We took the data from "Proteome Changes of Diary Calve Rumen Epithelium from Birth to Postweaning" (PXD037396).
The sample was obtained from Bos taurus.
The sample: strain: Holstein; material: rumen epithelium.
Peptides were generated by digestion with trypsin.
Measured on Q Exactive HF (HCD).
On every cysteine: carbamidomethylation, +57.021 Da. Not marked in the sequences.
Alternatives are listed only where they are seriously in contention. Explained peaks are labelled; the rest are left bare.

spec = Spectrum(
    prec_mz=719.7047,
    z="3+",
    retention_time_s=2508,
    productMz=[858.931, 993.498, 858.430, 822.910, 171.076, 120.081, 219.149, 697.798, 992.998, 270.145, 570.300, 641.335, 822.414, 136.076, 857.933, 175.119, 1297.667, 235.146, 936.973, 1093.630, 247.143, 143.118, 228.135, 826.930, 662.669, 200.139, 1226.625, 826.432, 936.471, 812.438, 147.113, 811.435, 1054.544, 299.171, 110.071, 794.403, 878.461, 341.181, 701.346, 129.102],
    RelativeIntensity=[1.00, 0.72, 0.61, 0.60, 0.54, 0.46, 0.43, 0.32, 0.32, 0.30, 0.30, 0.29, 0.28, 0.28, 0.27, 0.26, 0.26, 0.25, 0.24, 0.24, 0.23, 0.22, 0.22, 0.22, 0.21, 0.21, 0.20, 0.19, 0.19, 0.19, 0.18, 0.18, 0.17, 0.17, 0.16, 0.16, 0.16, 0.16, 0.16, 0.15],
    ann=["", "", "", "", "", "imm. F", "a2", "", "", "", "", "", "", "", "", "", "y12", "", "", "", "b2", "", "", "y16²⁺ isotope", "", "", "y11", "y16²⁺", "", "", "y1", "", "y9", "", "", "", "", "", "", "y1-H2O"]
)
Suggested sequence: VFTASPASVAATSFSEDTLKK (0.90)
Elemental formula: C96H153N23O33
Error: -3.6 ppm
Share of listed intensity explained: 21%
Bond coverage: 6 of 20
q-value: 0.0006
Species: Bos taurus
Observed mass: 2156.092 Da
Residues the ladder does not order: V1-F2, T3-S5, P6-V9, A11-T12, S13-K20